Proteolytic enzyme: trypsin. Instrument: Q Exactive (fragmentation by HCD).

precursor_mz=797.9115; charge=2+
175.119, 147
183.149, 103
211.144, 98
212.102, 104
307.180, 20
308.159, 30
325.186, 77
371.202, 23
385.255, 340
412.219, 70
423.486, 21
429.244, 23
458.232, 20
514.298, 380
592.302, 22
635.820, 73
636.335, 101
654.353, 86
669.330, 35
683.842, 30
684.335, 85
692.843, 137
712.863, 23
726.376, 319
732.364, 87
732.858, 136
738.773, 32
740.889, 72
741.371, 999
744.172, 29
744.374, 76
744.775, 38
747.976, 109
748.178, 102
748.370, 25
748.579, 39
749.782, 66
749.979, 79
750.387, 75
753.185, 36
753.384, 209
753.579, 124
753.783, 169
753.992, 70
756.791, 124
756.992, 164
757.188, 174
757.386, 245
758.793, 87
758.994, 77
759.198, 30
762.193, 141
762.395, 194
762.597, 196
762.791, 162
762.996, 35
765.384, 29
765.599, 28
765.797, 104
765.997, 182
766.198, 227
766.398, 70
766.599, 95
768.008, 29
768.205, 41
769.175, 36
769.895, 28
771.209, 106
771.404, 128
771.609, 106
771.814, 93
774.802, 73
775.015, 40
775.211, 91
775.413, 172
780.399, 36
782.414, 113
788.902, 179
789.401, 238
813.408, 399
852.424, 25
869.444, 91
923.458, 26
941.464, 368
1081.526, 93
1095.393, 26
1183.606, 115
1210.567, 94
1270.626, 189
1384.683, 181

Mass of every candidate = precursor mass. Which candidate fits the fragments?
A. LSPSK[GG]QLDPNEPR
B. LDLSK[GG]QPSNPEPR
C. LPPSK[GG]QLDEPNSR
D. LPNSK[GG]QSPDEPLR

Chosen: D (LPNSK[GG]QSPDEPLR). Per candidate, the matched b and y ions number 2 for A, 2 for B, 5 for C and 21 for D.

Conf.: very strong
Ions assigned: 175.119 y1, 183.149 a2, 211.144 b2, 212.102 int PN, 307.180 b3-H2O, 308.159 b3-NH3, 325.186 b3, 371.202 int K[GG]Q, 385.255 y3, 412.219 b4, 458.232 int SK[GG]Q, 514.298 y4, 592.302 y9 2+, 635.820 y10 2+, 654.353 b5, 669.330 int PNSK[GG]Q, 683.842 y11-H2O 2+, 684.335 y11-NH3 2+, 692.843 y11 2+, 726.376 y6, 732.364 y12-H2O 2+, 732.858 y12-NH3 2+, 741.371 y12 2+, 765.384 b6-NH3, 782.414 b6, 788.902 p-H2O 2+, 789.401 p-NH3 2+, 813.408 y7, 852.424 b7-NH3, 869.444 b7, 923.458 y8-H2O, 941.464 y8, 1081.526 b9, 1183.606 y9, 1210.567 b10, 1270.626 y10, 1384.683 y11